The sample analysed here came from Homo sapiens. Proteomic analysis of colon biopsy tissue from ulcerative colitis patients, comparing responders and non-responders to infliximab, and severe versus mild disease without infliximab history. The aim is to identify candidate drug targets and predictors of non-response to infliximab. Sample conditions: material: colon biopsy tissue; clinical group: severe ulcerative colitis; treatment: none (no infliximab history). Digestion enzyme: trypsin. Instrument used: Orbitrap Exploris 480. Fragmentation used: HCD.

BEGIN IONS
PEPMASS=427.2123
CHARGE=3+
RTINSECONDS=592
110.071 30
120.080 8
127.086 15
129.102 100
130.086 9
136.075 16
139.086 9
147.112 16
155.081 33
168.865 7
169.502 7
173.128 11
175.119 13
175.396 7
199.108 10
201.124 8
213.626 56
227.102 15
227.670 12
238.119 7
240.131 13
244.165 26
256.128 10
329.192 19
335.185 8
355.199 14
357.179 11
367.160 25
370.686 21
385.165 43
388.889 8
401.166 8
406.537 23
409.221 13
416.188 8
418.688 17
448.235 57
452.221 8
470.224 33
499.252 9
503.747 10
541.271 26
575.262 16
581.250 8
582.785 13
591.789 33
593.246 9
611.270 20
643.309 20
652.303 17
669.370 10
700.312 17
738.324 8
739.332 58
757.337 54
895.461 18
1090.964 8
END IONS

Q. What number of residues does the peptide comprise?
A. Peptide length = 12 residues.

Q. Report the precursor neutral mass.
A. Neutral mass = 3 × (m/z − 1.00728) = 1278.615 Da.

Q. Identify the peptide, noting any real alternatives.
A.
- PGTEPEKDPGPR [0.99]

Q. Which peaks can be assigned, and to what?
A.
127.09	a2
155.08	b2
175.12	y1
199.11	internal EP-28
213.63	y4^2
227.10	internal EP
238.12	b3-18
256.13	b3
329.19	y3
335.19	y6^2
355.20	internal PEK
367.16	b4-18
385.17	b4
409.22	y4-17
418.69	b8-18^2
448.24	y8^2
470.22	internal PEKD
503.75	y9-18^2
541.27	y5
582.79	y11-18^2
591.79	y11^2
593.25	b6-18
611.27	b6
669.37	y6
895.46	y8

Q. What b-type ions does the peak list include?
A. b2, b3, b4 and b6.

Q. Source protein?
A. Biogenesis of lysosome-related organelles complex 1 subunit 3 (BLOC1S3, Q6QNY0), residues 190 to 201.

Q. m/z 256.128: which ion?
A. That peak, m/z 256.128, is b3: the first 3 residues (PGT), charge 1+.